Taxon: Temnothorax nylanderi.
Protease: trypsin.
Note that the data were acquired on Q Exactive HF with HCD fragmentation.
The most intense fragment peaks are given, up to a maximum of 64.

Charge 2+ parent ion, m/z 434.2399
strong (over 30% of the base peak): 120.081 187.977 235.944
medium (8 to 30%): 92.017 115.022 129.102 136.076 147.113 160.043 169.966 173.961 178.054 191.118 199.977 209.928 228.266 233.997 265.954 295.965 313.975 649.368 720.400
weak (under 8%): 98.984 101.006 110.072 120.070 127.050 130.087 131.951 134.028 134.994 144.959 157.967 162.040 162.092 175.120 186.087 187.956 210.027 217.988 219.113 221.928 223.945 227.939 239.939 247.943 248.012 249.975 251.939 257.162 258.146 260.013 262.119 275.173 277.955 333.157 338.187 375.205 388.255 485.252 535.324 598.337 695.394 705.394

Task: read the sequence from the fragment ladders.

The precursor, m/z 434.2399 with charge state 2+, has neutral mass 866.465 Da.

The y-ion series, read from the C-terminus, with a start of 19.018 (water plus a proton):
y1 147.113: +128.095 = K
y2 275.173: +128.060 = Q
y3 388.255: +113.082 = L/I
y4 535.324: +147.069 = F
y5 649.368: +114.044 = N
y6 720.400: +71.032 = A
What is left from the last y ion to MH+: 147.07 = F

b ions: N-terminus first, starting mass one proton (1.007):
b2 219.113: +218.106 = a gap, perhaps A + F
b3 333.157: +114.044 = N

For the matched peptide, FANFLQK, the calculated mass is 866.465 Da. The steps do not tell L from I, so the letters chosen there are not shown by the ladders.

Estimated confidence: almost certain, 99%
What each peak is: 147.113 is y1 | 275.173 is y2 | 388.255 is y3 | 535.324 is y4 | 649.368 is y5 | 720.400 is y6 | 219.113 is b2 | 333.157 is b3 | 129.102 is y1-H2O | 130.087 is y1-NH3 | 257.162 is y2-H2O | 258.146 is y2-NH3 | 191.118 is a2 | 375.205 is internal NFL | 120.081 is imm(F)